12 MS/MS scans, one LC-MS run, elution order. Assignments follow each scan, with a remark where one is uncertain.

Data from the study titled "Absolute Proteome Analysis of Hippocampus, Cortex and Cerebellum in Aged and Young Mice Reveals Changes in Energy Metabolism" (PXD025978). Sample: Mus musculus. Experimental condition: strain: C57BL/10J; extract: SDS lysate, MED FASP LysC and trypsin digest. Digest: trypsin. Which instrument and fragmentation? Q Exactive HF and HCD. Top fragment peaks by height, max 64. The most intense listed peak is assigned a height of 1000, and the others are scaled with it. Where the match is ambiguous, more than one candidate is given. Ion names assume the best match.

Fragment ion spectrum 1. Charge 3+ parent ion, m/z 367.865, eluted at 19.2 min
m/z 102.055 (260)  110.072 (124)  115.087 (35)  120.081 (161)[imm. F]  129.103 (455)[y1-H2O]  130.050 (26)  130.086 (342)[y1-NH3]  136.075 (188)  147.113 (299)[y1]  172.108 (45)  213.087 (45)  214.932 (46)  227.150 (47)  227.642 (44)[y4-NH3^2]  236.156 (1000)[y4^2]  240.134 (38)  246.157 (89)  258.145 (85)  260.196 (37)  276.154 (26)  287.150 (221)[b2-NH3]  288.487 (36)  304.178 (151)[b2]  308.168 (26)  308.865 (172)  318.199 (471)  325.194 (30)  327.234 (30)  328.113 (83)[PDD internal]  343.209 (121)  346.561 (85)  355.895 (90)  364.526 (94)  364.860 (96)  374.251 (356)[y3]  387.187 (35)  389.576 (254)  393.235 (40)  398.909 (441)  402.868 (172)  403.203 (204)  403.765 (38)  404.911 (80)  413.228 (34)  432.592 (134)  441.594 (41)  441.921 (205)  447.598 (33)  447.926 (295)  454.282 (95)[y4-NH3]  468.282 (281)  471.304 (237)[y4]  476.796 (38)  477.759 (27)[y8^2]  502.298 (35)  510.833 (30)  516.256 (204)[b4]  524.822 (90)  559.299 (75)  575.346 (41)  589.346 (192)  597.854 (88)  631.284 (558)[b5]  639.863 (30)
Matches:
1. FRPDDPARK [near certain, 99%]
Matched intensity: 45%; Protein match: Dynamin-1 (Dnm1, P39053); Residues: 317-325; Observed mass: 1100.573 Da; Residues whose order the peaks leave open: P3-D4, A7-R8

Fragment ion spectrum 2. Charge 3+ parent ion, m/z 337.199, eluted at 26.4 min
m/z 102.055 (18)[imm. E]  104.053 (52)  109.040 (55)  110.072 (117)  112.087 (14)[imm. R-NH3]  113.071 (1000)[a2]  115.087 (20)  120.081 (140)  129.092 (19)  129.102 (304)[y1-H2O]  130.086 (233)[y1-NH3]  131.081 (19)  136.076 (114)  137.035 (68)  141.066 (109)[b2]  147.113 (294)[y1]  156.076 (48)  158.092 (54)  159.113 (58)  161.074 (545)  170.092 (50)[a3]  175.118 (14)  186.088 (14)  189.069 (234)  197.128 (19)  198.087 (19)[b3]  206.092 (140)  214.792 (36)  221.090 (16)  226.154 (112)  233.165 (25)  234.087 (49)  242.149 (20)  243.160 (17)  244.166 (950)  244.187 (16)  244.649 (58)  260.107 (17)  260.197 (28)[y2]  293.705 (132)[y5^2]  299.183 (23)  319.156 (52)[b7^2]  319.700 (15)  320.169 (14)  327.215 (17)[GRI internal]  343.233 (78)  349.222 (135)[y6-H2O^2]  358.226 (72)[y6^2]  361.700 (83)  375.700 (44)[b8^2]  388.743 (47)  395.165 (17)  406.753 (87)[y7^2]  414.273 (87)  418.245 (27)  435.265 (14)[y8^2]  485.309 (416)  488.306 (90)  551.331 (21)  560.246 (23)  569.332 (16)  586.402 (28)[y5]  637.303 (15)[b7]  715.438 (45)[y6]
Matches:
1. GT[Dehydrated]GPEGRIIK [very likely, 85%]
2. none of these [long shot, 15%]
Matched intensity: 40%; Protein match: Dihydrolipoyllysine-residue acetyltransferase component of pyruvate dehydrogenase complex, mitochondrial (Dlat, Q8BMF4); Residues: 372-381; Observed mass: 1008.575 Da; Residues whose order the peaks leave open: G1-T2, G6-R7

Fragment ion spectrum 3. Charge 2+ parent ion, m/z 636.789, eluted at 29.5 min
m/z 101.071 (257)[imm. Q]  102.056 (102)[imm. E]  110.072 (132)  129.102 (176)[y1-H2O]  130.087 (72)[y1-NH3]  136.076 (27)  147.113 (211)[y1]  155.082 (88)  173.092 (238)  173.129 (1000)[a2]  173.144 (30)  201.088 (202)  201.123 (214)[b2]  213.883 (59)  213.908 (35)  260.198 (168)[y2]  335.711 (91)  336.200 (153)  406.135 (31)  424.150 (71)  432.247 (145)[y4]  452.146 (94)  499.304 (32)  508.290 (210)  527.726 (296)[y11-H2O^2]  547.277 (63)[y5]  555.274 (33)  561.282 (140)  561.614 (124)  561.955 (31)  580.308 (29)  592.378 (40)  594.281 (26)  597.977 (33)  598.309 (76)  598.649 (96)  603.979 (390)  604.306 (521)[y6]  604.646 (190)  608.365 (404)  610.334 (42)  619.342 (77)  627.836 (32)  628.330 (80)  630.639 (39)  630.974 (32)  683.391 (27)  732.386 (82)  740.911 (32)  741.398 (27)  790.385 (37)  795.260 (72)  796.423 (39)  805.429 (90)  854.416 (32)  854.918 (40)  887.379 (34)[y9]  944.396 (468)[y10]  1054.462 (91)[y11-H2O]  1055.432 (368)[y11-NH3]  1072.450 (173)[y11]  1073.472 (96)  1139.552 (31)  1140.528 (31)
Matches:
1. SIQGD[Dehydrated]GEGDGDLK [likely, 65%]
2. SIQGDGE[Dehydrated]GDGDLK [long shot, 20%]
Protein match: Beta-soluble NSF attachment protein (Napb, P28663); Residues: 286-298; Observed mass: 1271.563 Da

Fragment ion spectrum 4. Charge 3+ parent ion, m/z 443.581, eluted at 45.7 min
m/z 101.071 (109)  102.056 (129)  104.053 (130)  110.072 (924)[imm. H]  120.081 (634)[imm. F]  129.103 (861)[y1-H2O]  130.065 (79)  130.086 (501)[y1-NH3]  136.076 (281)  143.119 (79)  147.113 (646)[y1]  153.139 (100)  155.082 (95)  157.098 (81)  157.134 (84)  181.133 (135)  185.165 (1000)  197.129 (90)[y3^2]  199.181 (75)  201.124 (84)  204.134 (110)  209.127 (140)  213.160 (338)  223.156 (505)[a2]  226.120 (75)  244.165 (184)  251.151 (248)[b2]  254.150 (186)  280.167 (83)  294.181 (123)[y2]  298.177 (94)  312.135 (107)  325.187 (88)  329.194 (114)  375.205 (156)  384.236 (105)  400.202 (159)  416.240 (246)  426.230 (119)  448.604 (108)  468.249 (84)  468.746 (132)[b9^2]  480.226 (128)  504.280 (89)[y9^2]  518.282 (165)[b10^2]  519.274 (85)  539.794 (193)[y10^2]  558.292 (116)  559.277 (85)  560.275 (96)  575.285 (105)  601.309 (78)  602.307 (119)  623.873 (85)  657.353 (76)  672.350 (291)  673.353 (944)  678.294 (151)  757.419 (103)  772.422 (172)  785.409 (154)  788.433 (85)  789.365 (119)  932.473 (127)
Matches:
1. HIAGLCNRAVFK [likely, 70%]
2. none of these [long shot, 30%]
Observed mass: 1327.721 Da

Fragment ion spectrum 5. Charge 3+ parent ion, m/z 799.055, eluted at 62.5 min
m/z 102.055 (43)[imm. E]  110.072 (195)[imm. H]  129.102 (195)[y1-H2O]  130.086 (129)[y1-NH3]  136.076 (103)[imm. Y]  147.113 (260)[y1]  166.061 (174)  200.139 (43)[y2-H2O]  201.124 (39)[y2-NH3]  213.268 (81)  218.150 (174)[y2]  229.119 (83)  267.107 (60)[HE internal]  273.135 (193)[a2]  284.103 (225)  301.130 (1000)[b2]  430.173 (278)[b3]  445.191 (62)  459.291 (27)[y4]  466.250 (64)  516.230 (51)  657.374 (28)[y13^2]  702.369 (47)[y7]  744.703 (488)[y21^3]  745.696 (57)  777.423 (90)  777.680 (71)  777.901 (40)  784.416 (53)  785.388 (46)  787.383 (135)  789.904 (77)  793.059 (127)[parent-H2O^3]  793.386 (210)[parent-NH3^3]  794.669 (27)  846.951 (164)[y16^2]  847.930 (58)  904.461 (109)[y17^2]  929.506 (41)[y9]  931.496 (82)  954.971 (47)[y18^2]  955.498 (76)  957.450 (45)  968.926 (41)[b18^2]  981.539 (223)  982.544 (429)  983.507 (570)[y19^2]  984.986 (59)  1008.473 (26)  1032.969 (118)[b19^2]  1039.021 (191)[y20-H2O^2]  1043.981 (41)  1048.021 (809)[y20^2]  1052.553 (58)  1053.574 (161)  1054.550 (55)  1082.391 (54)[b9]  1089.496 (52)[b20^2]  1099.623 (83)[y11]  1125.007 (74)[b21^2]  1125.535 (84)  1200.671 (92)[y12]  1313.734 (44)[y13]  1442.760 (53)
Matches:
1. YHEGTDSYELTGLARGGEQLAK [near certain, 99%]
Matched intensity: 69%; Protein match: V-type proton ATPase subunit D (Atp6v1d, P57746); Residues: 112-133; Observed mass: 2394.143 Da; Residues whose order the peaks leave open: S7-E9, G12-L13, A14-R15, G16-E18

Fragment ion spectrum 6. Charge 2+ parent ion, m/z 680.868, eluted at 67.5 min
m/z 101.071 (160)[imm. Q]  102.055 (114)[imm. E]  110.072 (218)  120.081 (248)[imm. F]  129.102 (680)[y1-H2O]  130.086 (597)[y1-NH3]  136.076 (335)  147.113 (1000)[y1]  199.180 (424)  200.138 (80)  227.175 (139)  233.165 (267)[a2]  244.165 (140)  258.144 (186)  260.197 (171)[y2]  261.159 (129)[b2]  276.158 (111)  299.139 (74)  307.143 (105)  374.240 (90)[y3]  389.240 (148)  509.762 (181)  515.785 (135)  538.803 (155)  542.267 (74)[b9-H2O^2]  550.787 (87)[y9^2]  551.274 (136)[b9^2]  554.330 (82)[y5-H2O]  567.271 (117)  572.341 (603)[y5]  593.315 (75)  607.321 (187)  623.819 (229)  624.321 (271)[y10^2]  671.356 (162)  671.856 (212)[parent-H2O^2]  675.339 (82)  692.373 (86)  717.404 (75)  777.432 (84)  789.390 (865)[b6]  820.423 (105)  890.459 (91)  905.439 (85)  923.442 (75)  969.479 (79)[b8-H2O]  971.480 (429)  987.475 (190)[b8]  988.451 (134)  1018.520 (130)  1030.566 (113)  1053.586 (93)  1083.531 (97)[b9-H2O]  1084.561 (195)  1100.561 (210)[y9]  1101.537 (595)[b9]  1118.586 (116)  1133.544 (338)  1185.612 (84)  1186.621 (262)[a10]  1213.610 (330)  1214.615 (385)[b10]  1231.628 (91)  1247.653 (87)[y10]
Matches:
1. IFQERDPTNIK [near certain, 99%]
Matched intensity: 56%; Observed mass: 1359.721 Da; Residues whose order the peaks leave open: Q3-D6, P7-T8

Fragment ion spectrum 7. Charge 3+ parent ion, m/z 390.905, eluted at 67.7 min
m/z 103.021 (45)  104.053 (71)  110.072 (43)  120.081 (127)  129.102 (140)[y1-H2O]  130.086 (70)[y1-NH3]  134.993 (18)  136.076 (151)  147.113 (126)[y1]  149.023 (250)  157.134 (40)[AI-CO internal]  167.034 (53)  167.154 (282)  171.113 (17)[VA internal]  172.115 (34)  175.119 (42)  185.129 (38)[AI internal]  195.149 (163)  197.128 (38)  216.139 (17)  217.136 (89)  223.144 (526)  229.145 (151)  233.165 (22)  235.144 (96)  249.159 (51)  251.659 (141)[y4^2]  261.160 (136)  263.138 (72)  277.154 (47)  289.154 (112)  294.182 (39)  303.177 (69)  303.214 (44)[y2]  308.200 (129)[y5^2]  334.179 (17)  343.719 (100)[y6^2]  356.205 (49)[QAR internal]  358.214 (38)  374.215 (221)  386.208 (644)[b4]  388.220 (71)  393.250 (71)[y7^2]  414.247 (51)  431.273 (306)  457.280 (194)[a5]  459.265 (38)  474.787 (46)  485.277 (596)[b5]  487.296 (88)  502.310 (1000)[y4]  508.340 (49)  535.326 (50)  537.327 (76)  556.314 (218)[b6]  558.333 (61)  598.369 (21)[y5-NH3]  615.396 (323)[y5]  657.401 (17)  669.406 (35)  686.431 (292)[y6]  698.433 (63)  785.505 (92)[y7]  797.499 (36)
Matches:
1. LSQGVAIQARK [long shot, 35%]
2. LSQGVIAQARK [long shot, 30%]
3. LSQGVIAAQRK [long shot, 10%]
4. none of these [long shot, 25%]
Observed mass: 1169.693 Da

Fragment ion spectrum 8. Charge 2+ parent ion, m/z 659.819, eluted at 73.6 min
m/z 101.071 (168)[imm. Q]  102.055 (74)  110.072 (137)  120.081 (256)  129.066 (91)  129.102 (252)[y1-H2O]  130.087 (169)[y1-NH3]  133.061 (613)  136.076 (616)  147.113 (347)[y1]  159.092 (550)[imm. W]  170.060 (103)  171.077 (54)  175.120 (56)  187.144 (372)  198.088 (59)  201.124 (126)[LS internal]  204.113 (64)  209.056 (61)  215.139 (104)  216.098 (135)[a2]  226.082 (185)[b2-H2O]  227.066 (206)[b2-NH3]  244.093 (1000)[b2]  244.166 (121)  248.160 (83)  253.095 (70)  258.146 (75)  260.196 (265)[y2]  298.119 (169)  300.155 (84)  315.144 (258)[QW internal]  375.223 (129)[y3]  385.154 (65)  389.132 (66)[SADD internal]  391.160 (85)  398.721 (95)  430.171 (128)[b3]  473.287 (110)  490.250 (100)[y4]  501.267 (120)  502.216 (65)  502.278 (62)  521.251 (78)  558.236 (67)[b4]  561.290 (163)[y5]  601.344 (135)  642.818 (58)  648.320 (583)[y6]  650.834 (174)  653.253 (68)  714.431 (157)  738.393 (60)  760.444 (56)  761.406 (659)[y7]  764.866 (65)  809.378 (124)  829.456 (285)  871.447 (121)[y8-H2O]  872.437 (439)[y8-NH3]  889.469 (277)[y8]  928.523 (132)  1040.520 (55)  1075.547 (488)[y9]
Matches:
1. N[Deamidated]QWQLSADDLK [very likely, 95%]
Matched intensity: 56%; Protein match: 2',3'-cyclic-nucleotide 3'-phosphodiesterase (Cnp, P16330); Residues: 164-174; Observed mass: 1317.623 Da; Residues whose order the peaks leave open: N1-Q2

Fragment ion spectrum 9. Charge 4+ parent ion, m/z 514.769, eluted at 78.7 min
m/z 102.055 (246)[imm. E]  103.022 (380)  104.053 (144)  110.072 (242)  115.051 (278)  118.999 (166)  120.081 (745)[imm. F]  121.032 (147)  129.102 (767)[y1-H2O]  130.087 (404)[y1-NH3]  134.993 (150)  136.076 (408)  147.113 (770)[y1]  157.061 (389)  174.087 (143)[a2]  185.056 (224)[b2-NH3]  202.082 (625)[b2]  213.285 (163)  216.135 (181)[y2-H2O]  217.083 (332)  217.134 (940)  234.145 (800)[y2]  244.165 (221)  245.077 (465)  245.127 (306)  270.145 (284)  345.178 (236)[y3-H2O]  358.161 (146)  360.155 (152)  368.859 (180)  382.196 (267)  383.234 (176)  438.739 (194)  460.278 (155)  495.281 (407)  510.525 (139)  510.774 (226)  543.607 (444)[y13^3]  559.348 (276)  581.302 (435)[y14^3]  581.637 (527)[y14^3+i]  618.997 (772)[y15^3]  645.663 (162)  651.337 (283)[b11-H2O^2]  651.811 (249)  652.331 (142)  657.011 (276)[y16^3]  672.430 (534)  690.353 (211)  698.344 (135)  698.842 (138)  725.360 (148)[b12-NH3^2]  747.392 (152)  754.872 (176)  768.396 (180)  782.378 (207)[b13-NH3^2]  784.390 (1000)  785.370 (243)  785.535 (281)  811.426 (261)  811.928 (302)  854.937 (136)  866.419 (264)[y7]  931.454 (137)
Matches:
1. SNLLSRFTRN[Deamidated]EFNLESK [toss-up, 45%]
2. SNLLSRFTRNEFN[Deamidated]LESK [long shot, 30%]
3. none of these [long shot, 25%]
Observed mass: 2055.047 Da

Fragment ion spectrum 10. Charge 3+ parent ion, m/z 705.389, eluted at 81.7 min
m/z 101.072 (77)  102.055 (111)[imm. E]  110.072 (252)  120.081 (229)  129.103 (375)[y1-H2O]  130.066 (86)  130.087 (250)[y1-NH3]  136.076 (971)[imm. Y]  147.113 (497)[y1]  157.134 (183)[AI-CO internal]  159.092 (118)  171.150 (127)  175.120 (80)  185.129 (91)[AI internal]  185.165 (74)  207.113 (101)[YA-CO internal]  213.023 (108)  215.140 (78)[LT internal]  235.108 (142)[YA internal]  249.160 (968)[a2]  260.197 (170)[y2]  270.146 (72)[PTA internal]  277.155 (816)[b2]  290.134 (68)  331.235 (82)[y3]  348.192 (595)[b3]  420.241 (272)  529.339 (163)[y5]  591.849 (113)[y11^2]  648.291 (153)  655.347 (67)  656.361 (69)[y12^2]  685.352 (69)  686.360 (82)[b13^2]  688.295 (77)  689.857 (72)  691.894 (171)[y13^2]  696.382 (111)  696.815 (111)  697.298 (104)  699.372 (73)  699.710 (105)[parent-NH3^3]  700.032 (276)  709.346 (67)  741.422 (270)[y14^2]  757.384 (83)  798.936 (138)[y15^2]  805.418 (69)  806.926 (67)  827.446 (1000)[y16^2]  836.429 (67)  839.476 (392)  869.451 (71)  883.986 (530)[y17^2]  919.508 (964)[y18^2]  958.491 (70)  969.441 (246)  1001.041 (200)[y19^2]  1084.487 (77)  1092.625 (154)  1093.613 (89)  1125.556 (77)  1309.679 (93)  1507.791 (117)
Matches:
1. IYAIGDVAEGRPELTPTAIK [near certain, 99%]
Matched intensity: 68%; Protein match: Thioredoxin reductase 2, mitochondrial (Txnrd2, Q9JLT4); Residues: 354-373; Observed mass: 2113.145 Da; Residues whose order the peaks leave open: G10-E13, L14-T15, P16-T17

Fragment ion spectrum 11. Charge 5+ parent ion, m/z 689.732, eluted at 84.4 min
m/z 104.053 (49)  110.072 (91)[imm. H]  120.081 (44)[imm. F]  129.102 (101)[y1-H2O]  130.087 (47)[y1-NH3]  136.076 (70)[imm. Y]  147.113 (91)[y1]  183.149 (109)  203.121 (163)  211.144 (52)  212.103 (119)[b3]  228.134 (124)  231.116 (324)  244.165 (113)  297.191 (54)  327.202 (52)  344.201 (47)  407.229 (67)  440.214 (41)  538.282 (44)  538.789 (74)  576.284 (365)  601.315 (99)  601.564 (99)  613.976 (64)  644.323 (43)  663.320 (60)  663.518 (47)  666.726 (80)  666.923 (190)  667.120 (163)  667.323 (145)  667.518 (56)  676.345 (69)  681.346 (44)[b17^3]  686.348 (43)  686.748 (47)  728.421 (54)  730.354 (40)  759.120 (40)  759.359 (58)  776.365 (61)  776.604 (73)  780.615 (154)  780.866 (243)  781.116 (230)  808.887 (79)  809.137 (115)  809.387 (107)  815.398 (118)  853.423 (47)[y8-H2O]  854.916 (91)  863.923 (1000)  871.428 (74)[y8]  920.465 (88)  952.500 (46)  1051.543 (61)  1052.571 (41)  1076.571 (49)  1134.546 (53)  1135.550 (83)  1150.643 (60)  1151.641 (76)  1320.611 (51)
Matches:
1. GGPLSDSYRLIQFHFHWGSSDGQGSEHTVNK via the M+1 peak [toss-up, 60%]
2. none of these [toss-up, 40%]
Observed mass: 3443.624 Da (M+1 peak)

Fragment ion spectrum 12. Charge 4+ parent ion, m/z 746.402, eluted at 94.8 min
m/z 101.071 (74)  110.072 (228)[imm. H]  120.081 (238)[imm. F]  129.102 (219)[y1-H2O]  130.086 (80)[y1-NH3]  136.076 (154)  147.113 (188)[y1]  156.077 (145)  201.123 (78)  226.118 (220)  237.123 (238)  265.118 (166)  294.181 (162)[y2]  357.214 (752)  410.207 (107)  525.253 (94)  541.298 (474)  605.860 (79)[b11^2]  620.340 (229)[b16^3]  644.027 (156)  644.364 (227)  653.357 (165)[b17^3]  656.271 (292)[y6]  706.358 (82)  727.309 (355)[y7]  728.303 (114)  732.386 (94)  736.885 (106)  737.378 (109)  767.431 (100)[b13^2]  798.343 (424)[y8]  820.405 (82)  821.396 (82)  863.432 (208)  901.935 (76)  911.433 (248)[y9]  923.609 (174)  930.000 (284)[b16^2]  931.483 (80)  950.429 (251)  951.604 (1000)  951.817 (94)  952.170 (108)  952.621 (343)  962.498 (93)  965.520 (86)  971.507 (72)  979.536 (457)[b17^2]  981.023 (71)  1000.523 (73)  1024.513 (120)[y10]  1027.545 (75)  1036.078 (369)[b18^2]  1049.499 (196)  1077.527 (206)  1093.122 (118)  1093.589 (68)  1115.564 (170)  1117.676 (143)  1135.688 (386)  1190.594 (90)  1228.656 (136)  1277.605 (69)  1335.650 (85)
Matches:
1. KPIRSTVLSLDWHPNNVLLAAGSCDFK via the M+1 peak [very likely, 90%]
Matched intensity: 35%; Observed mass: 2981.579 Da (M+1 peak); Residues whose order the peaks leave open: K1-D11, W12-H13, P14-N16, G22-D25